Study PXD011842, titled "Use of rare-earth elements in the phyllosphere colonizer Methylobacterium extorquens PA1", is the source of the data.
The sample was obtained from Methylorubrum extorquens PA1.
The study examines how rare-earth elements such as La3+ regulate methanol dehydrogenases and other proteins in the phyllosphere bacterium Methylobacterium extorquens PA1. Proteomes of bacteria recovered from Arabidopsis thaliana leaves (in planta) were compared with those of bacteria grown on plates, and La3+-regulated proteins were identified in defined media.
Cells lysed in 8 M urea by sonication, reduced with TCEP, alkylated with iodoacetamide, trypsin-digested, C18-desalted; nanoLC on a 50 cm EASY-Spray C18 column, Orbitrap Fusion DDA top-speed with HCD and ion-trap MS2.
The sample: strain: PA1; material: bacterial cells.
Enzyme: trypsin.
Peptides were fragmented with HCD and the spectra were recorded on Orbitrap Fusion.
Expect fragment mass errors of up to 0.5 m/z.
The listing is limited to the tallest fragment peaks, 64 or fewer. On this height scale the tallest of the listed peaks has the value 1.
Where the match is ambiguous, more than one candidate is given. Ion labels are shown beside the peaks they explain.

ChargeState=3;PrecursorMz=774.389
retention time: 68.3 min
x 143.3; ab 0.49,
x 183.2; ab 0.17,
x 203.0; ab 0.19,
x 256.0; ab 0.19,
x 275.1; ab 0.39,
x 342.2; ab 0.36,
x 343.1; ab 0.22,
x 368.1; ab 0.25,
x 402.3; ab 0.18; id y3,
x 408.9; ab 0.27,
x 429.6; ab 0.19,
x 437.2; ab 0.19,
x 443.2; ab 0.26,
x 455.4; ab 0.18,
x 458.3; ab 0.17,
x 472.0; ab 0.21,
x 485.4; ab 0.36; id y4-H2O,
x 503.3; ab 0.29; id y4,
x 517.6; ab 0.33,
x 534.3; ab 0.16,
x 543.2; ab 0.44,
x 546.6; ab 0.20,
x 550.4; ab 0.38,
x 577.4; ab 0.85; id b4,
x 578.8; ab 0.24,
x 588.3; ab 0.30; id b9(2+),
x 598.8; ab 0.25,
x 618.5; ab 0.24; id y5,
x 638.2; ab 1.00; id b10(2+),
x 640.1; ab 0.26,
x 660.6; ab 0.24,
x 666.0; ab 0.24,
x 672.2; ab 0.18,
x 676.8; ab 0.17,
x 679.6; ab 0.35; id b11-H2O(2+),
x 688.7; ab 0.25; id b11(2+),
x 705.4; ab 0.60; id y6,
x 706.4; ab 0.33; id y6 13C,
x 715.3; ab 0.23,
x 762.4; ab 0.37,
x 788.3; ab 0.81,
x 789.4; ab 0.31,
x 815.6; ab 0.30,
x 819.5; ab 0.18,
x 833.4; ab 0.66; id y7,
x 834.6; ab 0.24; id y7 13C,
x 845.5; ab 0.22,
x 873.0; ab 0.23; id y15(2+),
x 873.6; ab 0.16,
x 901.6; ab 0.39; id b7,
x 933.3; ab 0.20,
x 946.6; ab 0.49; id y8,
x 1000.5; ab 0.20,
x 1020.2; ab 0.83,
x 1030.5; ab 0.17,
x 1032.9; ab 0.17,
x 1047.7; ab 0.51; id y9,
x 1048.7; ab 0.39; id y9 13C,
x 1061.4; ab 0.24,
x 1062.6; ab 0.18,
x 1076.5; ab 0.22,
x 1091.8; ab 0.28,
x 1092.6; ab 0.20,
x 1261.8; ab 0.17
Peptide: C[Carbamidomethyl]RFLPNLC[Carbamidomethyl]NVTLQSDTLNR (confidence 99%)
Modifications: carbamidomethylation on C1 and carbamidomethylation on C8
Theoretical neutral mass: 2320.1416 Da
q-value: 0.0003
From protein: Large ribosomal subunit protein bL28 (rpmB, A9W6T5)
Residues: 27-45